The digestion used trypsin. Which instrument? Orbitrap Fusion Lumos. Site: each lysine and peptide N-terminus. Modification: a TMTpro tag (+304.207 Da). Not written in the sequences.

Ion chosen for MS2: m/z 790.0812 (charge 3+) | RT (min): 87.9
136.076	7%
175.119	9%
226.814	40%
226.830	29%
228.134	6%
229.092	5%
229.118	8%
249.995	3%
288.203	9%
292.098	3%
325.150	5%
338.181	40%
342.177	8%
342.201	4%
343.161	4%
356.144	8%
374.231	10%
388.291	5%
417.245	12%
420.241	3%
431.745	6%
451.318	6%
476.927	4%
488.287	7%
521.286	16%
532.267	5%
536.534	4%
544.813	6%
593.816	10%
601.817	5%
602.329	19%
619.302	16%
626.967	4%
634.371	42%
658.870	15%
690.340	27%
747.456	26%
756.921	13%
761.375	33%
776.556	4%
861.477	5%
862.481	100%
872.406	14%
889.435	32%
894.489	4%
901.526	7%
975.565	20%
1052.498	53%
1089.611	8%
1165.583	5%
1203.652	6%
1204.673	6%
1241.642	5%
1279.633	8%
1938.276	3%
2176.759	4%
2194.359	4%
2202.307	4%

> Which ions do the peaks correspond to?
136.076 = imm. Y, 175.119 = y1, 228.134 = int IN, 229.092 = int NN, 229.118 = int LD, 288.203 = y2, 342.177 = int INN, 342.201 = int LLD, 343.161 = int DIN, 417.245 = y3, 521.286 = b2, 532.267 = y4, 619.302 = y5, 634.371 = b3, 690.340 = y6, 747.456 = b4, 761.375 = y7, 862.481 = b5, 872.406 = y8-NH3, 889.435 = y8, 975.565 = b6, 1052.498 = y9, 1089.611 = b7, 1165.583 = y10, 1203.652 = b8, 1279.633 = y11

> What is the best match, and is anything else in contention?
- SELLDINNLYQAASDEIR [0.99]

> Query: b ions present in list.
b2, b3, b4, b5, b6, b7 and b8.

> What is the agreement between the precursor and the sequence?
From the calculated m/z, 790.0820, an error of -1.0 ppm follows.

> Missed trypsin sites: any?
Count: 0.